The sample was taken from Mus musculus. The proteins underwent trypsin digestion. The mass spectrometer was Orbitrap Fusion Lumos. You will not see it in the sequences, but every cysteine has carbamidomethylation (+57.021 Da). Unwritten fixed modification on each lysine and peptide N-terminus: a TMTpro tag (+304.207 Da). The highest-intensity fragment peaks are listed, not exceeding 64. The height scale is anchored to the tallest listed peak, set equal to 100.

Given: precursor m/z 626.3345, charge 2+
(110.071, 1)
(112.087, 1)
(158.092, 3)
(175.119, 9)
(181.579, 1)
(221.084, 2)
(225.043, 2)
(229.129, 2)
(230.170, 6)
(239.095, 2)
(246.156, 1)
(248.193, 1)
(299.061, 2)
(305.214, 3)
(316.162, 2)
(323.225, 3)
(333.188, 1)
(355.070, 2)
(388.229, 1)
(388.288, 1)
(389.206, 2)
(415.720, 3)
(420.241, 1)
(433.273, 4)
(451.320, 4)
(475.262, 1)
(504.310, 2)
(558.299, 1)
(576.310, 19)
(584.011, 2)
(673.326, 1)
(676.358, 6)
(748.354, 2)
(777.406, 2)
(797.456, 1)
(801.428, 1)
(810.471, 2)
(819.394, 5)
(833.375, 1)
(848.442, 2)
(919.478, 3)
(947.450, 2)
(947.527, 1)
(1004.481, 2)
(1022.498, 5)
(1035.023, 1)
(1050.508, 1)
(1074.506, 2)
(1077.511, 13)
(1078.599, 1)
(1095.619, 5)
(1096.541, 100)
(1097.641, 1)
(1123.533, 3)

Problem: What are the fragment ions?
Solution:
175.119 → y1 +R
246.156 → y2 +A
333.188 → y3 +S
475.262 → y5 +AA
576.310 → y6 +T
748.354 → y8 +GD
819.394 → y9 +A
433.273 → b1 +Q
504.310 → b2 +A
676.358 → b4 +GD
777.406 → b5 +T
848.442 → b6 +A
919.478 → b7 +A
158.092 → y1-NH3
229.129 → y2-NH3
316.162 → y3-NH3
558.299 → y6-H2O
673.326 → y7-H2O
112.087 → immonium R-NH3
305.214 → intact tag

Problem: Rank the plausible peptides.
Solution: QAGDTAASAR (0.99)

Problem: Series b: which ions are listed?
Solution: b1, b2, b4, b5, b6 and b7.

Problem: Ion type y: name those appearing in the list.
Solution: y1, y2, y3, y5, y6, y8 and y9.

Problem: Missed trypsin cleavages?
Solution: There are none.